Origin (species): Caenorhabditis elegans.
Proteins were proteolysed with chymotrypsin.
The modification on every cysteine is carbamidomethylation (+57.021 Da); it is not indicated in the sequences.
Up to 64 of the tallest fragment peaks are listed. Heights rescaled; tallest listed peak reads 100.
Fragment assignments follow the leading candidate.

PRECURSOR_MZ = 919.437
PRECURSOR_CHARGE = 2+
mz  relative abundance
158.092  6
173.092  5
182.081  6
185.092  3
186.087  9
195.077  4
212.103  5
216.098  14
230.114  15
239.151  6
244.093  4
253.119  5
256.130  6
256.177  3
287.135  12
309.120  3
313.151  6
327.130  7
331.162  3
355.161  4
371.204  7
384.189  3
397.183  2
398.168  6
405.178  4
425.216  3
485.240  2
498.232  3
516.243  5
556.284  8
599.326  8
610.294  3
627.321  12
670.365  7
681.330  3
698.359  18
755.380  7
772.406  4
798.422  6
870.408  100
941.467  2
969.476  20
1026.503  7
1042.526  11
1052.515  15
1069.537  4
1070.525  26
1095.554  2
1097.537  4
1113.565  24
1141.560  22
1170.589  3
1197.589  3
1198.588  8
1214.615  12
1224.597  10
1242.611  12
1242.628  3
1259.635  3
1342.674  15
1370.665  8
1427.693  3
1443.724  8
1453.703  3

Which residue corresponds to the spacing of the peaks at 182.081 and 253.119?
Gap 71.038: alanine (A), residue mass 71.037.

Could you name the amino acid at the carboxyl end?
Y, tyrosine.

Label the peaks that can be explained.
182.08 → y1
253.12 → y2
256.18 → b2
371.20 → b3
556.28 → b5
627.32 → b6
698.36 → b7
755.38 → b8
870.41 → b9
969.48 → b10
485.24 → b10 2+
1070.53 → b11
1141.56 → b12
1242.61 → b13
1370.67 → b14
239.15 → b2-NH3
425.22 → b4-NH3
610.29 → b6-NH3
681.33 → b7-NH3
1052.52 → b11-H2O
1224.60 → b13-H2O
1453.70 → b15-H2O
599.33 → a6
670.37 → a7
1042.53 → a11
1113.57 → a12
1214.62 → a13
1342.67 → a14
158.09 → AN-CO internal
173.09 → TA internal
186.09 → AN internal
212.10 → TQ-H2O internal
216.10 → TN internal
230.11 → TQ internal
244.09 → AGD internal
287.14 → TNA internal
313.15 → TQT-H2O internal
331.16 → TQT internal

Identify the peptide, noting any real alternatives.
VRDANAAGDVTATQTNAY, probability 0.99